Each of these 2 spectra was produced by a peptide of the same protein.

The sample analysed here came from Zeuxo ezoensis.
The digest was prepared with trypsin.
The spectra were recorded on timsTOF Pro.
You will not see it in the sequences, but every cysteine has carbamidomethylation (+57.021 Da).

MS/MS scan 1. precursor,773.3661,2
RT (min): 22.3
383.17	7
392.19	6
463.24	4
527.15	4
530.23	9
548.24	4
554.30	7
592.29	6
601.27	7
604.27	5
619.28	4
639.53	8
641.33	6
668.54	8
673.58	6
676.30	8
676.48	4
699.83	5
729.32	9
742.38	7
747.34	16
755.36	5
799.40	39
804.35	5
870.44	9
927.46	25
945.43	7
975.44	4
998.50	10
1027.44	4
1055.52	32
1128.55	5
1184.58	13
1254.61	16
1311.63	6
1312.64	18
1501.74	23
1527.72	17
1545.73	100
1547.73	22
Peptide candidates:
1. FSGAGAGAGAGTSGPAGPR	high
Interpreted peaks:
- 530.23: b7-18
- 548.24: b7
- 554.30: y6
- 592.29: y15^2
- 601.27: b8-18
- 619.28: b8
- 641.33: y7
- 676.30: b9
- 699.83: y18^2
- 729.32: b10-18
- 742.38: y8
- 747.34: b10
- 799.40: y9
- 804.35: b11
- 870.44: y10
- 927.46: y11
- 998.50: y12
- 1055.52: y13
- 1254.61: y16
- 1311.63: y17
- 1545.73: parent

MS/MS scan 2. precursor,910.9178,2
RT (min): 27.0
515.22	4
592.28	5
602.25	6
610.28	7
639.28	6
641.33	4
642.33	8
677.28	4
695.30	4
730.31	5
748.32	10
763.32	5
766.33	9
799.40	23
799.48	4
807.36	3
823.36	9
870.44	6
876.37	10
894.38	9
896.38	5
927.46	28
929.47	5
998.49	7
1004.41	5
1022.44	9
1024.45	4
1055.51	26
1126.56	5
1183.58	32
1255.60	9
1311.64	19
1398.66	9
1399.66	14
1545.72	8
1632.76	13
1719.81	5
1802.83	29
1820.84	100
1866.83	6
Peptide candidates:
1. TSSFSGAGAGAGAGTSGPAGPR	high
Interpreted peaks:
- 592.28: y15^2
- 641.33: y7
- 677.28: b8-18
- 695.30: b8
- 748.32: b9-18
- 766.33: b9
- 799.40: y9
- 823.36: b10
- 870.44: y10
- 876.37: b11-18
- 894.38: b11
- 927.46: y11
- 998.49: y12
- 1004.41: b13-18
- 1022.44: b13
- 1055.51: y13
- 1126.56: y14
- 1183.58: y15
- 1311.64: y17
- 1398.66: y18
- 1399.66: y18 M+1
- 1545.72: y19
- 1632.76: y20
- 1719.81: y21
- 1820.84: parent

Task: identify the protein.
Fibroin 1 (A0A8K1W2I3).